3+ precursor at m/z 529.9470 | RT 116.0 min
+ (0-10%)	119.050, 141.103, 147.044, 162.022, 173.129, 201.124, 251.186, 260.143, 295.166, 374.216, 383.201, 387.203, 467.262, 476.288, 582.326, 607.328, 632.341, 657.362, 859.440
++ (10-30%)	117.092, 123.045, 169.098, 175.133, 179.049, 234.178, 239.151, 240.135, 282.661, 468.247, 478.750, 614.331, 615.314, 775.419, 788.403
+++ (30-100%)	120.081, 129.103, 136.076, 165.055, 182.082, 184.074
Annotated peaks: y(1) (182.082), y(2) (295.166), y(5) (657.362), y(6) (788.403), y(7) (859.440), y(8) 2+ (478.750), b(5) (632.341), b(2)-H2O (239.151), b(2)-NH3 (240.135), b(4)-H2O (467.262), b(4)-NH3 (468.247), b(5)-H2O (614.331), b(5)-NH3 (615.314), int PA-CO (141.103), int PA (169.098), int SL-CO (173.129), int SL (201.124), int MK (260.143), int KFSL (476.288), Imm-F (120.081), Imm-Y (136.076)
Interpretation: QKLDFPAMKFSLY (99%)
Modifications: none
Explained intensity: 58%
Cleavages seen: 6 of 12
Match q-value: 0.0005
Protein: Lactoylglutathione lyase (Glo1, Q9CPU0)
Protein's organism: Mus musculus

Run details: The sample was prepared from Mus musculus. Recorded for this sample: material: liver; strain: C57BL/KS; genotype: Lepr db/+; health: lean control; time: age 15 weeks. The samples were not digested with a protease. Tandem mass spectra were obtained by HCD.